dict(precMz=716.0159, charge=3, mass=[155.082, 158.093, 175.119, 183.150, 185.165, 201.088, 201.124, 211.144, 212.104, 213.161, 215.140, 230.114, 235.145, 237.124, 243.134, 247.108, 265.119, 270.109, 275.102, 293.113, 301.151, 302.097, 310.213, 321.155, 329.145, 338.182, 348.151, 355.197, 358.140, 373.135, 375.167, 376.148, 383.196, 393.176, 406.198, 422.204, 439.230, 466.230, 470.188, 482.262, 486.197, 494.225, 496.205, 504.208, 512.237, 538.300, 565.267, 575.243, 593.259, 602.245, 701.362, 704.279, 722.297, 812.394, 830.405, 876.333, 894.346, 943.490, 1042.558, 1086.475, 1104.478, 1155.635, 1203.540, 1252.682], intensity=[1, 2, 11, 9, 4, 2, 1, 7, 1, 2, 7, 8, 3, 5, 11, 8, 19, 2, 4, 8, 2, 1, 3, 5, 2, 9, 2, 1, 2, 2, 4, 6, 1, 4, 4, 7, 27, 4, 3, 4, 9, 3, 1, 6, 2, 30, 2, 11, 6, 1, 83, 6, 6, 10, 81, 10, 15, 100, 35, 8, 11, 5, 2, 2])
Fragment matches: y1 175.119, y2 338.182, y3 439.230, y4 538.300, y5 701.362, y6 830.405, y7 943.490, y8 1042.558, y9 1155.635, y10 1252.682, b2 293.113, b5 593.259, b6 722.297, b8 894.346, b10 1104.478, b11 1203.540, y1-NH3 158.093, y2-NH3 321.155, y3-NH3 422.204, y6-H2O 812.394, b2-H2O 275.102, b3-H2O 376.148, b4-H2O 504.208, b5-H2O 575.243, b6-H2O 704.279, b8-H2O 876.333, b10-H2O 1086.475, a2 265.119, internal GP 155.082, internal PL-CO 183.150, internal LV-CO 185.165, internal AE 201.088, internal VT 201.124, internal PL 211.144, internal TQ-H2O 212.104, internal LV 213.161, internal LE-CO 215.140, internal TQ 230.114, internal LE 243.134, internal N(+0.98)GP 270.109, internal TQA 301.151, internal EN(+0.98)G 302.097, internal PLV 310.213, internal QAE 329.145, internal AEN(+0.98)G 373.135, internal YTQ-H2O 375.167, internal YTQ 393.176, internal LEY 406.198
Candidate: EYTQAEN(+0.98)GPLVLEYVTYR
Probability correct: 95%
Competing matches: n/a
Modified residues: deamidation on N7; Elemental formula: C97H144N22O33; Monoisotopic mass: 2145.0266 Da; Precursor error: -0.3 ppm; Bonds covered: 13 of 17; From protein: Pyruvate dehydrogenase E1 component subunit alpha (BJF96_g4570, A0A2J8CZL4); Taxon: Verticillium dahliae; Observed mass: 2145.026 Da; Order taken from the database: E1-Y2, T3-A5, N7-G8

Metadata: The sample was sourced from Verticillium dahliae JR2. Experimental condition: strain: JR2; material: mycelium; medium: potato dextrose medium; time: 72 h growth; extract: GFP-Trap affinity pull-down. Digestion enzyme: trypsin. The peptides were measured on Q Exactive HF. Processing: isotope clusters collapsed and converted to charge 1; other peaks left as measured.